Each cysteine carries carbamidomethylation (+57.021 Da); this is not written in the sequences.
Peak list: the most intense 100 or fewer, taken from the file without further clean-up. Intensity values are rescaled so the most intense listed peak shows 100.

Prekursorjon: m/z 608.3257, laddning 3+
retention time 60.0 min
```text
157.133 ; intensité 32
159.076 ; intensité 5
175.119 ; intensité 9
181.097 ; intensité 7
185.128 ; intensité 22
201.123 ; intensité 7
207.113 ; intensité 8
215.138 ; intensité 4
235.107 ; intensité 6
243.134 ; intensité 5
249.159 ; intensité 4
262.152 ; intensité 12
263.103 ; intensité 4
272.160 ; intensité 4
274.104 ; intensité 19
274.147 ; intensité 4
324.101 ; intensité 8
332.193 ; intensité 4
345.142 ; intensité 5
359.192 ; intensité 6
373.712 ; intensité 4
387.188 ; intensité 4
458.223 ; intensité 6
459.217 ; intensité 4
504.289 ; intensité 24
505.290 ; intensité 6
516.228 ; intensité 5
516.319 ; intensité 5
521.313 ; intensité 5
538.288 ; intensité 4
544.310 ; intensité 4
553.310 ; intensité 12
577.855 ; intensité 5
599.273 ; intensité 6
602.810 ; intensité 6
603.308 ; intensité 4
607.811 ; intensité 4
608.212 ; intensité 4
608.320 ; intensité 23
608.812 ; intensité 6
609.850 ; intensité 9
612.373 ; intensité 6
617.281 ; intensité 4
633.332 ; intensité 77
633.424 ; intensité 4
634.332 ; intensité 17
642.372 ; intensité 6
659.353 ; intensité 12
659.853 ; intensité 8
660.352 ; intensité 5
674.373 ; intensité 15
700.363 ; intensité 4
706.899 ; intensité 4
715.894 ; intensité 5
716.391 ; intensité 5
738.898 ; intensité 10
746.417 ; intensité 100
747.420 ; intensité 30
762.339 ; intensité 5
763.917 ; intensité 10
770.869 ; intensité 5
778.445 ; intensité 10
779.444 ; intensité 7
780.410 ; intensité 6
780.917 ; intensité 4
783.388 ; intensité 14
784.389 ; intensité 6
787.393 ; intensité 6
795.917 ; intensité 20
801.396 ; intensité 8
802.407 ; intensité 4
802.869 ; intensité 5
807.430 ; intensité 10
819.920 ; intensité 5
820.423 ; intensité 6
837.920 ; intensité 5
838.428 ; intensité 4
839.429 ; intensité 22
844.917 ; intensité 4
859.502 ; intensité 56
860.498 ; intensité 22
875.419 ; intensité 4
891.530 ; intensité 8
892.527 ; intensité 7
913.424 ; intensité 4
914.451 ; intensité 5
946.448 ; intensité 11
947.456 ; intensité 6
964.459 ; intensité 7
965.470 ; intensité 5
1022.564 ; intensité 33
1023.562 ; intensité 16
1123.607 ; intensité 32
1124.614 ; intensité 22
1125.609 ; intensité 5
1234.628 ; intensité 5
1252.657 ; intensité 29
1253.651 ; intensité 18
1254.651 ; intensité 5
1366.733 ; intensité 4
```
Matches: {"LASADIETYLLEK[+114.0429]SR": "confident"}
Formula: C79H131N21O28
Precursor mass error: +4.4 ppm
Intensity explained: 68%
Precursor neutral mass: 1821.955 Da
What each peak is:
| m/z | ion |
|---|---|
| 157.133 | a_2 |
| 159.076 | int. AS |
| 175.119 | y_1 |
| 185.128 | b_2 |
| 215.138 | int. IE-28 |
| 243.134 | int. IE |
| 262.152 | y_2 |
| 272.160 | b_3 |
| 274.104 | int. SAD |
| 345.142 | int. ASAD |
| 373.712 | y_5(2+) |
| 387.188 | int. SADI |
| 458.223 | b_5 |
| 459.217 | int. EK[+114.0429]S |
| 504.289 | y_3 |
| 505.290 | y_3 iso1 |
| 553.310 | y_8-18(2+) |
| 608.320 | precursor(3+) |
| 633.332 | y_4 |
| 634.332 | y_4 iso1 |
| 674.373 | y_10-18(2+) |
| 746.417 | y_5 |
| 747.420 | y_5 iso1 |
| 783.388 | b_8-18 |
| 784.389 | b_8-18 iso1 |
| 801.396 | b_8 |
| 819.920 | y_13(2+) |
| 820.423 | y_13(2+) iso1 |
| 859.502 | y_6 |
| 860.498 | y_6 iso1 |
| 946.448 | b_9-18 |
| 947.456 | b_9-18 iso1 |
| 964.459 | b_9 |
| 965.470 | b_9 iso1 |
| 1022.564 | y_7 |
| 1023.562 | y_7 iso1 |
| 1123.607 | y_8 |
| 1124.614 | y_8 iso1 |
| 1125.609 | y_8 iso2 |
| 1234.628 | y_9-18 |
| 1252.657 | y_9 |
| 1253.651 | y_9 iso1 |
| 1254.651 | y_9 iso2 |

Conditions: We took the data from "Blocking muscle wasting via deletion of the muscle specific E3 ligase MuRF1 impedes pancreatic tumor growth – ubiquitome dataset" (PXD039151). Biological source: Mus musculus. The sample: material: tibialis anterior muscle (pooled); extract: diGly (K-ε-GG) ubiquitin remnant peptide enrichment. The enzyme used for digestion was trypsin. Instrument used: Orbitrap Fusion Lumos. Fragmentation used: HCD.